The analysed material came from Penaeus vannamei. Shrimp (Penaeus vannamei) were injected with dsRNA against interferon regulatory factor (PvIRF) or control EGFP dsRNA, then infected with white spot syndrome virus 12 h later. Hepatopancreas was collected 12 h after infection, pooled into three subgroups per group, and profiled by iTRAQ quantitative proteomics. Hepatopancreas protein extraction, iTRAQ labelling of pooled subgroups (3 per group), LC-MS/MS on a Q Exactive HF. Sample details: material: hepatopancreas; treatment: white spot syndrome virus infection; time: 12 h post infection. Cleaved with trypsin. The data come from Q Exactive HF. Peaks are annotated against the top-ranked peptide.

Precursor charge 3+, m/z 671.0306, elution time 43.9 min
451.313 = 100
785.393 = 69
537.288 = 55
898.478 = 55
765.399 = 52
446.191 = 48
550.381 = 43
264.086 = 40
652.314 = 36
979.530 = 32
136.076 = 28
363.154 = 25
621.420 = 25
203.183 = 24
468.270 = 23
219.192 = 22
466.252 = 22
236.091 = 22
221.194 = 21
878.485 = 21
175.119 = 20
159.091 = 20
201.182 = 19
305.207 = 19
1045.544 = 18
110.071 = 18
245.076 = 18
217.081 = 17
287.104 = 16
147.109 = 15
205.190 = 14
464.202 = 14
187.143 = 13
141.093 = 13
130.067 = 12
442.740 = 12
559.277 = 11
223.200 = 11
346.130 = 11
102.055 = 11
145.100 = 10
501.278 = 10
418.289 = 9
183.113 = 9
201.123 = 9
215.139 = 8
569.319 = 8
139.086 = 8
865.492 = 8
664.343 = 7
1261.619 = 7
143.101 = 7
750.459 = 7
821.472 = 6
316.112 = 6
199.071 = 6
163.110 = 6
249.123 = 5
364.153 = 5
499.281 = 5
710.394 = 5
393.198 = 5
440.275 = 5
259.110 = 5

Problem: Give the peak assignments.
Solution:
- 102.055: Imm-E
- 136.076: Imm-Y
- 316.112: int DEA
- 440.275: a1
- 451.313: y1
- 468.270: b1
- 550.381: y2
- 569.319: b2
- 621.420: y3
- 750.459: y4
- 785.393: b4
- 865.492: y5
- 898.478: b5
- 1045.544: b6
- 1261.619: b8

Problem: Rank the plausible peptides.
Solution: {"(+304.21)-YTTDLFTDEAVK(+304.21)": 0.99}

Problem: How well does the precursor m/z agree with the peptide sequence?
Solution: Calc. m/z 671.0330, error -3.5 ppm.

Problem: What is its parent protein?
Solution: Putative arylsulfatase B (C7M84_019351, A0A3R7LZ14), residues 184 to 195.